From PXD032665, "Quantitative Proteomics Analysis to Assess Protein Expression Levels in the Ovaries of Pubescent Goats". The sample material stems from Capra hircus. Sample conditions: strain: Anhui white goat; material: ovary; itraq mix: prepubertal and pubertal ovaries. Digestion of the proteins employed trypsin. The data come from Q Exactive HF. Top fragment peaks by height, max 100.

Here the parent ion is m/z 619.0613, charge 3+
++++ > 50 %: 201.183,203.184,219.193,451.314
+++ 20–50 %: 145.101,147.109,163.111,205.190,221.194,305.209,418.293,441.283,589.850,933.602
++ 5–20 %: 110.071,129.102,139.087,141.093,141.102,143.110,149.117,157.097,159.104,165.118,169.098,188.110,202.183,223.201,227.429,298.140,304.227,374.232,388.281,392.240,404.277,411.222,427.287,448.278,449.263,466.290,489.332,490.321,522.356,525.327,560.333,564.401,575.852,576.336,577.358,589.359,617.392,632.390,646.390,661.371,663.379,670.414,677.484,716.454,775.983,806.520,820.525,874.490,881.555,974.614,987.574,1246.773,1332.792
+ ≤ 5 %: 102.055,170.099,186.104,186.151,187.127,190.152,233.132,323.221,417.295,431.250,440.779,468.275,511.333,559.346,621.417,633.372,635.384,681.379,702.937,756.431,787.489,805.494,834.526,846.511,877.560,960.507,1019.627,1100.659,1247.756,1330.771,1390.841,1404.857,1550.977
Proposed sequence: [iTRAQ8plex]-SGK[iTRAQ8plex]PAELLK[iTRAQ8plex]
Confidence: 99%
Elemental formula: C63[13C]21H147N20[15N]3O22; Monoisotopic mass: 1854.1707 Da; Error: -4.6 ppm; Share of listed intensity explained: 21%; From protein: Transketolase (TKT, A0A452FKN8); Taxon: Capra hircus
Marked peaks:
102.055,immonium E
305.209,tag ion
392.240,b1
431.250,b2-H2O
441.283,b3++
449.263,b2
451.314,y1
525.327,b5++
564.401,y2
589.850,b6++
646.390,b7++
677.484,y3
702.937,b8++
806.520,y4
877.560,y5
881.555,b3
974.614,y6
1404.857,b8